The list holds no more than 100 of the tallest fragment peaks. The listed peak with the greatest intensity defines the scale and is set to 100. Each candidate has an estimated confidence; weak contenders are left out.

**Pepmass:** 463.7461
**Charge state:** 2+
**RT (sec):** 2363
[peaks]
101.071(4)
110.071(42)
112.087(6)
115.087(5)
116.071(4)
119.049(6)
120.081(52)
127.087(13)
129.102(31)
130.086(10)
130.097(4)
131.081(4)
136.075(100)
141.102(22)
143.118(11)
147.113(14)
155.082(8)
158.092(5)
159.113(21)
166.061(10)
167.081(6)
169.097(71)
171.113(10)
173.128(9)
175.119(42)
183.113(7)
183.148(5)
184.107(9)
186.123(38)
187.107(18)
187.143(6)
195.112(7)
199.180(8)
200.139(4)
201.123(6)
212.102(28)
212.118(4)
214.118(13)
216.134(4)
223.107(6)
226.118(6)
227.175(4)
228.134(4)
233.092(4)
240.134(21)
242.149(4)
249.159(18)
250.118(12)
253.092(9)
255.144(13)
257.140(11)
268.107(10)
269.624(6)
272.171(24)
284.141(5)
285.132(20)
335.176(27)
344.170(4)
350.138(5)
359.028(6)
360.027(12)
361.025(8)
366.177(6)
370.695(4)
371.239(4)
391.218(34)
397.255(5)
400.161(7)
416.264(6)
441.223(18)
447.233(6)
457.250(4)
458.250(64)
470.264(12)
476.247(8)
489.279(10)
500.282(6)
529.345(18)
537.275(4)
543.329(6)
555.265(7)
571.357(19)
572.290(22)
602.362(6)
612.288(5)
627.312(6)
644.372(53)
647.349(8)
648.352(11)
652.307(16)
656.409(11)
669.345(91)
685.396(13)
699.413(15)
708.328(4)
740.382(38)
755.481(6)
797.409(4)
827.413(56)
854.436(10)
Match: VSAPNPWR 99%
PTMs: none | Calculated monoisotopic mass: 925.4770 Da | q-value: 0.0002 | Stretches of unproven order: P6-W7
Annotated peaks: 112.087 = imm R-NH3; 158.092 = y1-NH3; 159.113 = a2; 169.097 = b2-H2O; 175.119 = y1; 187.107 = b2; 240.134 = b3-H2O; 335.176 = y5²⁺; 344.170 = y2-NH3; 370.695 = y6²⁺; 441.223 = y3-NH3; 458.250 = y3; 555.265 = y4-NH3; 572.290 = y4; 669.345 = y5; 740.382 = y6; 827.413 = y7

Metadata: Organism: Drosophila melanogaster. Digestion was done with trypsin. Acquisition: HCD on Q Exactive.